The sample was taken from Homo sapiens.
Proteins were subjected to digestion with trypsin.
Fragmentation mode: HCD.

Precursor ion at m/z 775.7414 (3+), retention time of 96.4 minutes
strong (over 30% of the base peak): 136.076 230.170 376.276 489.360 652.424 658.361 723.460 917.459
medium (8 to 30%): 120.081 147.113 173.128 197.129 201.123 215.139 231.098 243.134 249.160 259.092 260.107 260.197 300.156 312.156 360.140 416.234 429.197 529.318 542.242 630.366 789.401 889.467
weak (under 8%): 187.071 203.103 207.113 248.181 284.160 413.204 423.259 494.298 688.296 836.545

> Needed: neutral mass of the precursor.
The value is 2324.202 Da, the product of (m/z − 1.00728) and 3.

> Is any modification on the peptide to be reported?
Yes, a TMT 6/10/11-plex tag on K18.

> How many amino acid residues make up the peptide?
It has 18 residues.

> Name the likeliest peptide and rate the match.
ADLEMQIESLTEELAYLK[+229.1629] (confidence 99%)

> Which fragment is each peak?
* 376.276 = y1
* 489.360 = y2
* 652.424 = y3
* 723.460 = y4
* 836.545 = y5
* 187.071 = b2
* 300.156 = b3
* 429.197 = b4
* 688.296 = b6
* 360.140 = TEE internal
* 136.076 = immonium Y
* 230.170 = cleaved tag

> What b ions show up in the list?
b2, b3, b4 and b6.